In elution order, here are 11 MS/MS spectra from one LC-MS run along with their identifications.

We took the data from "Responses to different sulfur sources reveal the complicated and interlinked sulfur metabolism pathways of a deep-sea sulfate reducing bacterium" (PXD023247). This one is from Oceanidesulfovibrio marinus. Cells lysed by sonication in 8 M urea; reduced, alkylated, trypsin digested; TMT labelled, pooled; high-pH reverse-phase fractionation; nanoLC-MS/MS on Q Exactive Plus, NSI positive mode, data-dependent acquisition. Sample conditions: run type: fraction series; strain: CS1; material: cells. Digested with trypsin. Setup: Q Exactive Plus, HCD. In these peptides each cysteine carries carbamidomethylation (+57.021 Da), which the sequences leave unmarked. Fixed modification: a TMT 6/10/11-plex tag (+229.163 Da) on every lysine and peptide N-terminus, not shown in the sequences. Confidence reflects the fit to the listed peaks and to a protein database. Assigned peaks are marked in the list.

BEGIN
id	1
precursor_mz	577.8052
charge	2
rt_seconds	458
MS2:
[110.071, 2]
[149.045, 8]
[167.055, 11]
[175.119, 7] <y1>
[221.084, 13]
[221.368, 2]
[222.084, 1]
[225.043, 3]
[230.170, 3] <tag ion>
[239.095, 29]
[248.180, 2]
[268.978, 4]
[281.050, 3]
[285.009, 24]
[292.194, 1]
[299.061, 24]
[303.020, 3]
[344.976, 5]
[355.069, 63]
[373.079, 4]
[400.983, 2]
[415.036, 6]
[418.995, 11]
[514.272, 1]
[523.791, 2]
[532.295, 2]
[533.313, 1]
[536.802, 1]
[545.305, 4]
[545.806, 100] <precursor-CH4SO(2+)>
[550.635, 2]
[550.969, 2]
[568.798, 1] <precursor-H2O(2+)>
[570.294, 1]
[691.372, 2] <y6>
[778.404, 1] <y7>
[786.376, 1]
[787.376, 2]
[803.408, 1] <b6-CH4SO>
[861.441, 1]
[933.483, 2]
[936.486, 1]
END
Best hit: M[Oxidation]SSSQTIR
P(correct): 90%

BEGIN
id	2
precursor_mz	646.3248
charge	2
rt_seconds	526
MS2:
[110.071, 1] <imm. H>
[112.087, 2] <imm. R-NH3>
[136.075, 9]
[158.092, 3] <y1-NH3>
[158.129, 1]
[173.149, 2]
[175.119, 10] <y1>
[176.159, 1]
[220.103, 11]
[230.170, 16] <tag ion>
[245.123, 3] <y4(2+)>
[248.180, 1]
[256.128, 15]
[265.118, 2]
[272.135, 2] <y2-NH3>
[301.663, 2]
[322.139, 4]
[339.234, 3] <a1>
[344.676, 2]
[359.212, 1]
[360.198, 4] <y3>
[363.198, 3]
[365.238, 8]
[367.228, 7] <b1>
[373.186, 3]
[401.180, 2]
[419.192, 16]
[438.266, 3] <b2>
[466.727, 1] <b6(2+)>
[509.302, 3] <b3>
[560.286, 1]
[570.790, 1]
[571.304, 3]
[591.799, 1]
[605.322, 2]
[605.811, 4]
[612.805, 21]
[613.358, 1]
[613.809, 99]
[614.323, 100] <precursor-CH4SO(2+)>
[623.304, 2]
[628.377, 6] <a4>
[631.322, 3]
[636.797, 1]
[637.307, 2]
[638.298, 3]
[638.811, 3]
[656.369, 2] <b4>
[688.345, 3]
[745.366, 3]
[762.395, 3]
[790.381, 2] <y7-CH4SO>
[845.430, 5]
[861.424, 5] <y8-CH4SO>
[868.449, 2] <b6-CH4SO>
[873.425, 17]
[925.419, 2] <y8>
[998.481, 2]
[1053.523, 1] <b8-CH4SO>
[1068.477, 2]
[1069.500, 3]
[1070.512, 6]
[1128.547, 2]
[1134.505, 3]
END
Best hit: HAAFM[Oxidation]EANR
P(correct): 90%

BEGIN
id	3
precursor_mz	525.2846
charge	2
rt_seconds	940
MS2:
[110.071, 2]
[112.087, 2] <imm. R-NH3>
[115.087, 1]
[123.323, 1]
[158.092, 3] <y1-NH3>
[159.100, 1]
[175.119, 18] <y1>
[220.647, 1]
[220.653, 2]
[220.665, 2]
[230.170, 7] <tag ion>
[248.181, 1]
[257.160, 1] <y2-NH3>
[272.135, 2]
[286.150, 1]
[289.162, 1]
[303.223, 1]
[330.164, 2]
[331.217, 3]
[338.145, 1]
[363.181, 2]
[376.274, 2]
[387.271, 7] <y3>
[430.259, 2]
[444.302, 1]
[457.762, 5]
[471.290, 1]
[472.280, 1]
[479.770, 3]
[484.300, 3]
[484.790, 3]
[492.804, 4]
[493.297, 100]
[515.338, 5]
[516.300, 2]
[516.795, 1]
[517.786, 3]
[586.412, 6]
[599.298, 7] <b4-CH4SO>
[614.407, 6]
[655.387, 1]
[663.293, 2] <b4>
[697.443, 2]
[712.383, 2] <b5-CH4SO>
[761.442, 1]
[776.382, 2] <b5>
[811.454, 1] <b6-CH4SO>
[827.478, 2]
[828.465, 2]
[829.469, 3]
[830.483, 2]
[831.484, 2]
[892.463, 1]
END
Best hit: GM[Oxidation]NDLVR
P(correct): 90%

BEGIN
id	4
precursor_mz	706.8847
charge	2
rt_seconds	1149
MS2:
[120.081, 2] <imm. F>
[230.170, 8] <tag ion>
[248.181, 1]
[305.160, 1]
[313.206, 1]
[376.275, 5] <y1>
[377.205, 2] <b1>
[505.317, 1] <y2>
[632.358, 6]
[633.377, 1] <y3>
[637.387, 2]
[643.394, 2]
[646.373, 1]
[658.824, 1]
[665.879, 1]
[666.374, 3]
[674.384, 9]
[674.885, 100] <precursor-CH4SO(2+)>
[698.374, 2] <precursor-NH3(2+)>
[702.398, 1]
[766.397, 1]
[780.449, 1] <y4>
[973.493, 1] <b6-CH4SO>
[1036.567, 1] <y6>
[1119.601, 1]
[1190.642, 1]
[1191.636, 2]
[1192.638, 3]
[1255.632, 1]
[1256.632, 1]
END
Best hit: M[Oxidation]QQFQEK
P(correct): 90%

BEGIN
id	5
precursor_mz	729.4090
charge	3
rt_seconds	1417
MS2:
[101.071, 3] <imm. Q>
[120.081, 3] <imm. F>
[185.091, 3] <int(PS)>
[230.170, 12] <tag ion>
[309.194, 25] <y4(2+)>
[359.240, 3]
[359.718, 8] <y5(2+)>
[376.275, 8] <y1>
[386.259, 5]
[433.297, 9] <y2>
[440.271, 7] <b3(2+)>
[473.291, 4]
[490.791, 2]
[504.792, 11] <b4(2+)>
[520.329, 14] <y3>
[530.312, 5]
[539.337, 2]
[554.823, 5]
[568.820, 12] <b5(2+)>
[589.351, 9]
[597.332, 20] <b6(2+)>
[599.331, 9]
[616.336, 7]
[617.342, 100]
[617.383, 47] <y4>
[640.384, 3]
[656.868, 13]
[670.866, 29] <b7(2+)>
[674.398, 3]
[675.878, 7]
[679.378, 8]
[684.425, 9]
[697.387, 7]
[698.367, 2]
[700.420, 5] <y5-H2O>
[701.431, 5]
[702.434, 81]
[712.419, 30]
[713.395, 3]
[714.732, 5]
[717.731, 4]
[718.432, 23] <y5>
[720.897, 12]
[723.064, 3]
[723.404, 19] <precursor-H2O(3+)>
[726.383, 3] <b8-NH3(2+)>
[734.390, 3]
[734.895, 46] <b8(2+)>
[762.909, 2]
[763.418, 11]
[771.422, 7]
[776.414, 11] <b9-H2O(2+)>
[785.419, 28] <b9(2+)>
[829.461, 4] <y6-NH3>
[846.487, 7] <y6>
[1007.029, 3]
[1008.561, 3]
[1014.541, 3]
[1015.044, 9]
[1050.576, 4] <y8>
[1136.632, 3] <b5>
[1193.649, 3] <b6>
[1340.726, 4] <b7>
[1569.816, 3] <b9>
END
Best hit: KYEEQGFQTPSGK
P(correct): 99%

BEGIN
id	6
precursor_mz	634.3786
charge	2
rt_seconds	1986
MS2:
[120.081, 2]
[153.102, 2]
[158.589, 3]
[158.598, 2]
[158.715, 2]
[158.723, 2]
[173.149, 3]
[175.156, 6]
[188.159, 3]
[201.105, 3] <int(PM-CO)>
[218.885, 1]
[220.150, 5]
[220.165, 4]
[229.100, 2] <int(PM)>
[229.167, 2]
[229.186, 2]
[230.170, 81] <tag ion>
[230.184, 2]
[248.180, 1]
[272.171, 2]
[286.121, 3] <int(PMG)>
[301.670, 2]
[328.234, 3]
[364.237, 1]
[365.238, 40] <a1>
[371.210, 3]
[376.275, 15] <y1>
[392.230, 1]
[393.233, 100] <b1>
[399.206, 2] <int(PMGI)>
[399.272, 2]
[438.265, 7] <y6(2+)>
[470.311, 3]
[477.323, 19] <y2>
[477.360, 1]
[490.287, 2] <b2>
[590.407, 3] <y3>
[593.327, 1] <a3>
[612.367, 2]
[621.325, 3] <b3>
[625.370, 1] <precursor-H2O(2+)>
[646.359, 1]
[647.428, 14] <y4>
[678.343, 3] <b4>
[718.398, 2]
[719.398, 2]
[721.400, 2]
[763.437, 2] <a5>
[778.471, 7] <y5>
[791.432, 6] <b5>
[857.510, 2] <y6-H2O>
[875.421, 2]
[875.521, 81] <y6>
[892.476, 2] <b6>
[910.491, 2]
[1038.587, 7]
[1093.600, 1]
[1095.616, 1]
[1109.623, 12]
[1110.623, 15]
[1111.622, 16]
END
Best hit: YPMGITK
P(correct): 99%

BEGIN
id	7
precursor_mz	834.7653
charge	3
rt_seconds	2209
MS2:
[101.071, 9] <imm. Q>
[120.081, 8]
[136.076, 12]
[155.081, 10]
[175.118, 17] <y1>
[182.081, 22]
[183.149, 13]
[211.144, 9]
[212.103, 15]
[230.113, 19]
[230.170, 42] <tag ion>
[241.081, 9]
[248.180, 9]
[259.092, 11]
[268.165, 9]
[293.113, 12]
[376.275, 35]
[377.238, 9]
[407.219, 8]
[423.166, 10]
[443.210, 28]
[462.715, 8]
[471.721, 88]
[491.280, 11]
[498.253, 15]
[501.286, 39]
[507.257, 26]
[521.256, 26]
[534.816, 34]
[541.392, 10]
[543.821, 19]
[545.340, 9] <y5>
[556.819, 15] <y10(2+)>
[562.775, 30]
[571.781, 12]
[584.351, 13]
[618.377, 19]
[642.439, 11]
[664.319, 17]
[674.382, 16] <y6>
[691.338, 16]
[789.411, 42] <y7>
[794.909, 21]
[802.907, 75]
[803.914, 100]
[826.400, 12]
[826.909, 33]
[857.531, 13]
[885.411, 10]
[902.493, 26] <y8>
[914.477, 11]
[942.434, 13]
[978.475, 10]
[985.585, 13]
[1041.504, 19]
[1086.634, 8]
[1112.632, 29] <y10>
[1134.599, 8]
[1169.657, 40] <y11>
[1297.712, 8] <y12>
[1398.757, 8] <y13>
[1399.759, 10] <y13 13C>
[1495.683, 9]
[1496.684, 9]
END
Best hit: VGNGM[Oxidation]EDGVTQGPLIDESAVIR
P(correct): 90%

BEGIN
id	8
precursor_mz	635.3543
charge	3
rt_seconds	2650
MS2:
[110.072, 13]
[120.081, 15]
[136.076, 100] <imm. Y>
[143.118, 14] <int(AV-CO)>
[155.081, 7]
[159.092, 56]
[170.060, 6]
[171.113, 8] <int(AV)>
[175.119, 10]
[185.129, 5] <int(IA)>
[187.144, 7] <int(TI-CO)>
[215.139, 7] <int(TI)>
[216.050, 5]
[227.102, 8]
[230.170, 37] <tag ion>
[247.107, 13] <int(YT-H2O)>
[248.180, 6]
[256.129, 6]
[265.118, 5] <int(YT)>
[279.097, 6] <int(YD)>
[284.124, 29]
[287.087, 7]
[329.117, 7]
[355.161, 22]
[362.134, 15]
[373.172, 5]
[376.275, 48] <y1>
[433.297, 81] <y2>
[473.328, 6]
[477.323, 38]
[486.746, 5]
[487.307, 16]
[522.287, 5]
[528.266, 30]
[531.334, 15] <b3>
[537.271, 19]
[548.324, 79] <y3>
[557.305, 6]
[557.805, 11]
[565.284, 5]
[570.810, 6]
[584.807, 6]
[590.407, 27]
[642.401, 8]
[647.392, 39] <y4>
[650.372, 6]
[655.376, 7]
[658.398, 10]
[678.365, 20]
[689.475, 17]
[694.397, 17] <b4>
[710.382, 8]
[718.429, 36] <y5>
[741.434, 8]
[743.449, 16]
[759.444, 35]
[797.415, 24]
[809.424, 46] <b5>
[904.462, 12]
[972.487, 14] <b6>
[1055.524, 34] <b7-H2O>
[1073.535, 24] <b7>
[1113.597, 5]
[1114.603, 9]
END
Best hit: TSLYDYTIAVDGK
P(correct): 99%

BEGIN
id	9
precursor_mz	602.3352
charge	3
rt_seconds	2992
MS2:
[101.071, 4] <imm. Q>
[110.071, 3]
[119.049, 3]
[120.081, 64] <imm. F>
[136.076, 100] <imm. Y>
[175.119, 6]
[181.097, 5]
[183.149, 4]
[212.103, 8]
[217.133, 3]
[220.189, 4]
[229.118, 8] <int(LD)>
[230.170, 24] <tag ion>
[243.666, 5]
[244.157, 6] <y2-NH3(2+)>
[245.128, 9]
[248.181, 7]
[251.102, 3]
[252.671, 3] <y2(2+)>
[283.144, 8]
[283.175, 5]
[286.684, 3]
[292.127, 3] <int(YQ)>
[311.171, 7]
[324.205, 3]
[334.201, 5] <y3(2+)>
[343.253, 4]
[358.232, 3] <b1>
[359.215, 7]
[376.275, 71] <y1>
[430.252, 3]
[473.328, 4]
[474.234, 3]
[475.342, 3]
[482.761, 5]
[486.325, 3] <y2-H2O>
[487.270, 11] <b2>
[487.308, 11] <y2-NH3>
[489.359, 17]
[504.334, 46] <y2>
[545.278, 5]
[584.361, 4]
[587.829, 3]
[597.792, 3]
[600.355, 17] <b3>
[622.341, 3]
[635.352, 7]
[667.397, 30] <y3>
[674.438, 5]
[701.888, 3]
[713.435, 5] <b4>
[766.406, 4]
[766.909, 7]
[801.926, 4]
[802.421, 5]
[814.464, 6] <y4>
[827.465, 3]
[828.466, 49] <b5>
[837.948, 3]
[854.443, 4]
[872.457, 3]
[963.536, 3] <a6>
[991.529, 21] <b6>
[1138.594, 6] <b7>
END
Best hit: QEILDYFYQK
P(correct): 99%

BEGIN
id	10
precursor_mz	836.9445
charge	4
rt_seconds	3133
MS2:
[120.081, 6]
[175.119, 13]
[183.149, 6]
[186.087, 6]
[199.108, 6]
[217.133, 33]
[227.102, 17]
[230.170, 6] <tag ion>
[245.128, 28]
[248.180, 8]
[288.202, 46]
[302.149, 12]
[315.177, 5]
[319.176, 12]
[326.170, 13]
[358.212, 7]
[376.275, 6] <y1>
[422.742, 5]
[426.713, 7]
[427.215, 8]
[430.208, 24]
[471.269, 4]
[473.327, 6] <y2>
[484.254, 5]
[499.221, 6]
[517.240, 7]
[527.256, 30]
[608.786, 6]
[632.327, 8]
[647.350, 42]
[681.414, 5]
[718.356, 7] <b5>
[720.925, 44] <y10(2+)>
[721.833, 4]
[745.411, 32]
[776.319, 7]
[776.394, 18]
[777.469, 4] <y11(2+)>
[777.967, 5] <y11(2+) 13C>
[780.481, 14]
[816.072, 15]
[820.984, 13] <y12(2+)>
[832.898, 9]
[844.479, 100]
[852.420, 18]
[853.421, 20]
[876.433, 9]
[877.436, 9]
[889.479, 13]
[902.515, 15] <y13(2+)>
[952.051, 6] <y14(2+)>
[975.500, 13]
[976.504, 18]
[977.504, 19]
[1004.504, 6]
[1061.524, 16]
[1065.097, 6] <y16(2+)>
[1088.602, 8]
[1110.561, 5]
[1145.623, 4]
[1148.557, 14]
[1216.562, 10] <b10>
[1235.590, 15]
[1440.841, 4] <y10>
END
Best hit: EGSTNPTGQDPEVYSLPEMIDILRPK
P(correct): 90%

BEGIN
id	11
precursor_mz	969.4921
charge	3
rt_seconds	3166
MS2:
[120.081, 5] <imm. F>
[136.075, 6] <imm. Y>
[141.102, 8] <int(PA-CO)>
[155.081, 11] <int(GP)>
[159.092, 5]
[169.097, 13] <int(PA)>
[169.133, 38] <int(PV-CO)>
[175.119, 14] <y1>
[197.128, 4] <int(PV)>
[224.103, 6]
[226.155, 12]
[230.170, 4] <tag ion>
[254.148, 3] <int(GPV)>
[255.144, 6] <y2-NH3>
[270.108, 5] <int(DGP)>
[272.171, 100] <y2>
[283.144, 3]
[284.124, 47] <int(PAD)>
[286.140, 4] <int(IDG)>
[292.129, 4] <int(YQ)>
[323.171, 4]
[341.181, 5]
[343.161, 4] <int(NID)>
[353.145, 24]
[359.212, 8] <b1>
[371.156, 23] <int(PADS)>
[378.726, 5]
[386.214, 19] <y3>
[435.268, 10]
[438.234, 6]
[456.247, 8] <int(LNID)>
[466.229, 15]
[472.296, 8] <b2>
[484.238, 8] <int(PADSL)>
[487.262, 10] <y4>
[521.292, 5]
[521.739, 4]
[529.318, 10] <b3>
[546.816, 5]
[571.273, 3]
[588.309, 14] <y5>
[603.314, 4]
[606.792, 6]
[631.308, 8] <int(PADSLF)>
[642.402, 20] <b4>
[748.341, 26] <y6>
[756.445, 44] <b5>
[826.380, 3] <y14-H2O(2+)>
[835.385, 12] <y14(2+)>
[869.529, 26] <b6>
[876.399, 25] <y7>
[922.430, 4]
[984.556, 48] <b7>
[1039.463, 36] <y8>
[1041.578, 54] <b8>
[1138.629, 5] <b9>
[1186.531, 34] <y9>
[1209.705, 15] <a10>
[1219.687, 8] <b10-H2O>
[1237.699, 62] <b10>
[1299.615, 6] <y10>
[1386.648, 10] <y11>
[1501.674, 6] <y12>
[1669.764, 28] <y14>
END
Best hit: ELGLNIDGPVPADSLFYQCTTNPR
P(correct): 99%